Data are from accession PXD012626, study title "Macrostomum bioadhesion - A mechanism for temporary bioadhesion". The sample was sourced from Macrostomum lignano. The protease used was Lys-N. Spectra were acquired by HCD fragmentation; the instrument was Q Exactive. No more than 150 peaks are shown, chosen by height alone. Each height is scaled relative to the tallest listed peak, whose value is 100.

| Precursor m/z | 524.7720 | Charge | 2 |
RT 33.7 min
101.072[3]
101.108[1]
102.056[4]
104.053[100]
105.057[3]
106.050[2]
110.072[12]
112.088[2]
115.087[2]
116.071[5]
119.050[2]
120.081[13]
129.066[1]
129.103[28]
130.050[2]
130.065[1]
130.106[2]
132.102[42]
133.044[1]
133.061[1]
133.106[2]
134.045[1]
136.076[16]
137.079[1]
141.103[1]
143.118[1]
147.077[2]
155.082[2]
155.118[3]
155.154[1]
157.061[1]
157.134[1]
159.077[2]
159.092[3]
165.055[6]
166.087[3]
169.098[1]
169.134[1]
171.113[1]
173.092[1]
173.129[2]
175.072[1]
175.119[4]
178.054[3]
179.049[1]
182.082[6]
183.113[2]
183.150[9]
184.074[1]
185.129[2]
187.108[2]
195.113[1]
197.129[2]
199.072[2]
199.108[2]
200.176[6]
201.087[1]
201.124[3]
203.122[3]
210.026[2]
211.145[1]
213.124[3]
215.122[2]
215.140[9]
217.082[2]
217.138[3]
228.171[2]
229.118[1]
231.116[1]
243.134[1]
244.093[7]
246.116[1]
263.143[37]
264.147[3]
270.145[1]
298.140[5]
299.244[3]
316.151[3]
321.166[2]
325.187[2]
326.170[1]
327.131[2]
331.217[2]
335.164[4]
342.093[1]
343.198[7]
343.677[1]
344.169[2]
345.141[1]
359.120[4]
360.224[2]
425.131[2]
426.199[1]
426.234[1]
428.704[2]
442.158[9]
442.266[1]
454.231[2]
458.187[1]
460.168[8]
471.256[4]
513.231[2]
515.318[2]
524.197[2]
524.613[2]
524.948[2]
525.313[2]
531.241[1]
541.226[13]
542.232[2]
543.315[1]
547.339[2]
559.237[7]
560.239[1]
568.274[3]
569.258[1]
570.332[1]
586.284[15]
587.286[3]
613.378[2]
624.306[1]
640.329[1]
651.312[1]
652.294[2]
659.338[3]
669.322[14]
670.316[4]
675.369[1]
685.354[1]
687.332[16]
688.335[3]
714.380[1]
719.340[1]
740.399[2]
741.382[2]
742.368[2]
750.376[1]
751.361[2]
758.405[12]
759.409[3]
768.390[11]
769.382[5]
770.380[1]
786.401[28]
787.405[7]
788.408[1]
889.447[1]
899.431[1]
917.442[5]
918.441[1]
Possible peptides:
* KVDQDTVML 99%
Formula: C44H77N11O16S | Theoretical neutral mass: 1047.5270 Da | Precursor mass error: +2.3 ppm | Intensity explained: 59% | Bonds covered: 7 of 8 | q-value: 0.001 | Cleavage: one end was not made by the enzyme
Peak labels: 101.072 is Imm-Q; 101.108 is a1; 104.053 is Imm-M; 105.057 is Imm-M isotope; 132.102 is y1; 133.106 is y1 isotope; 173.129 is internal TV-CO; 183.113 is internal TV-H2O; 199.072 is internal DT-H2O; 200.176 is a2; 201.124 is internal TV; 203.122 is internal VM-CO; 211.145 is b2-NH3; 217.082 is internal DT; 228.171 is b2; 231.116 is internal VM; 244.093 is internal DQ; 263.143 is y2; 264.147 is y2 isotope; 298.140 is internal DTV-H2O; 316.151 is internal DTV; 325.187 is b3-H2O; 326.170 is b3-NH3; 327.131 is internal QDT-H2O; 335.164 is b6-H2O^2+; 343.198 is b3; 344.169 is b6^2+; 345.141 is internal QDT; 359.120 is internal DQD; 454.231 is b4-NH3; 458.187 is internal VDQD; 460.168 is internal DQDT; 471.256 is b4; 568.274 is b5-H2O; 569.258 is b5-NH3; 586.284 is b5; 587.286 is b5 isotope; 659.338 is a6; 669.322 is b6-H2O; 687.332 is b6; 688.335 is b6 isotope; 758.405 is a7; 759.409 is a7 isotope; 768.390 is b7-H2O; 769.382 is b7-NH3; 770.380 is b7-NH3 isotope; 786.401 is b7; 787.405 is b7 isotope; 788.408 is b7 2nd isotope; 889.447 is a8; 899.431 is b8-H2O; 917.442 is b8; 918.441 is b8 isotope